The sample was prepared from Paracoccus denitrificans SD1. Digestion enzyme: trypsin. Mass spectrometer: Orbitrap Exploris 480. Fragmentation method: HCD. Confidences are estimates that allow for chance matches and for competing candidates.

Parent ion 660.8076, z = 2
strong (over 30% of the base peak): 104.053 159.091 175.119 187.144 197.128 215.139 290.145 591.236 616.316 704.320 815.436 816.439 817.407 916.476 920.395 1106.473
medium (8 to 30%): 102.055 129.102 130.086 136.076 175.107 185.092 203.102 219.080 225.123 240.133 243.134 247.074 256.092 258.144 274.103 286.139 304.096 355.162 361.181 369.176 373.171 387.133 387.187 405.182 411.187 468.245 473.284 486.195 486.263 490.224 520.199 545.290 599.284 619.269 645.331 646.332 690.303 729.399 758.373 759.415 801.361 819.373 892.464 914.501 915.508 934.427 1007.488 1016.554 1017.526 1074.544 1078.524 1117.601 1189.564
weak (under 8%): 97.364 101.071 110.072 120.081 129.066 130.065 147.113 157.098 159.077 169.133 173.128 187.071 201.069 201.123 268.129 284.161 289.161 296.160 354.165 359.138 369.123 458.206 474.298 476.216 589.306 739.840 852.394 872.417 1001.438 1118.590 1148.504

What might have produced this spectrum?
MDGTVLIADDDR - high

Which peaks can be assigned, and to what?
104.053: imm(M), 175.119: y1, 219.080: a2, 240.133: internal GTV-H2O, 247.074: b2, 256.092: internal DGT-H2O, 258.144: internal GTV, 274.103: internal DGT, 290.145: y2, 304.096: b3, 373.171: internal DGTV, 387.133: b4-H2O, 520.199: y4, 591.236: y5, 599.284: b6-H2O, 704.320: y6, 817.407: y7, 916.476: y8, 1017.526: y9, 1074.544: y10, 1189.564: y11
Likely interfering peptide: TTTTVGLGDALNR [z=2] - 203.102: b2, 289.161: y2, 473.284: y4, 645.331: y6, 815.436: y8, 914.501: y9